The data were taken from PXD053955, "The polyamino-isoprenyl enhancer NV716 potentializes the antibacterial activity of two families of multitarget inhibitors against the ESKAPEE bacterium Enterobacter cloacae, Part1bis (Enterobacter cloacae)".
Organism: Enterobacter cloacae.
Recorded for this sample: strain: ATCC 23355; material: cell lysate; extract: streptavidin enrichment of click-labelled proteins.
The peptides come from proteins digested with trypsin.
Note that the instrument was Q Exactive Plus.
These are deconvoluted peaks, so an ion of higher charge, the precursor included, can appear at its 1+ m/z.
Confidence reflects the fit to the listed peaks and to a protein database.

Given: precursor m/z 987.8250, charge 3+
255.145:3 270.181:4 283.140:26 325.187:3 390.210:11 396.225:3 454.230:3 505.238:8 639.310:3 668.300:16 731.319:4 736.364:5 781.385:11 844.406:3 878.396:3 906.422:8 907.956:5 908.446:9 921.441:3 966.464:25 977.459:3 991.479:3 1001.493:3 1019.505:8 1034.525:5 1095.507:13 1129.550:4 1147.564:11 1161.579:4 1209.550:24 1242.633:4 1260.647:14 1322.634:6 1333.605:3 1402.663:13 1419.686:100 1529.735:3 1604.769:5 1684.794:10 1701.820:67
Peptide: VAVFSTGDELQLPGQPLNEGQIYDTNR
Match confidence: near certain
Calculated monoisotopic mass: 2960.4516 Da; Mass error: +0.5 ppm; Intensity explained: 90%; Cleavages seen: 15 of 26; Residues whose order the peaks leave open: V1-V3, F4-E9, G14-Q15, G20-Q21, T25-R27
Peak assignments: y3 = 390.210, y4 = 505.238, y5 = 668.300, y6 = 781.385, y8 = 966.464, y9 = 1095.507, y10 = 1209.550, y11 = 1322.634, y12 = 1419.686, y14 = 1604.769, y15 = 1701.820, y16++ = 907.956, b3 = 270.181, b9 = 906.422, b10 = 1019.505, b11 = 1147.564, b12 = 1260.647, y12-NH3 = 1402.663, y13-H2O = 1529.735, y15-NH3 = 1684.794, b10-H2O = 1001.493, b11-H2O = 1129.550, b12-H2O = 1242.633, int PGQ = 283.140, int PLN = 325.187, int QLPG = 396.225, int PLNE = 454.230, int PLNEGQ = 639.310